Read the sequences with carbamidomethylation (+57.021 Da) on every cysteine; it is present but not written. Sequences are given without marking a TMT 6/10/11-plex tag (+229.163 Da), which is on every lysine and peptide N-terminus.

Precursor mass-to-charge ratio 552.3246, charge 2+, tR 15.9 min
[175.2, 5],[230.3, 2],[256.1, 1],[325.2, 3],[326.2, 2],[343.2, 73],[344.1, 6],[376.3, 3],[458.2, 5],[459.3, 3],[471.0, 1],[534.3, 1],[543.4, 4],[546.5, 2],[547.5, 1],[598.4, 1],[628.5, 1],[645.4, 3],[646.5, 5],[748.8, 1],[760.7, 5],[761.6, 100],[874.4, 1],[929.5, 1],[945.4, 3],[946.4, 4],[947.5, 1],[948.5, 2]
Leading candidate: GLFVDPAR
Confidence: 99%
Mass error: +0.8 ppm
Backbone bonds with an ion: 3 of 7
Peak labels:
175.2: y1
325.2: y3-H2O
343.2: y3
458.2: y4
543.4: p-H2O²⁺
628.5: b4-H2O
646.5: b4
761.6: b5
929.5: b7

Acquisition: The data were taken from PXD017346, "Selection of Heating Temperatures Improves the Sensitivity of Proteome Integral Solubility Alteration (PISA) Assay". The sample derives from Homo sapiens. The proteins had been digested by trypsin. Spectra were recorded on Orbitrap Fusion using CID fragmentation. Fragment m/z values are accurate only to about 0.5.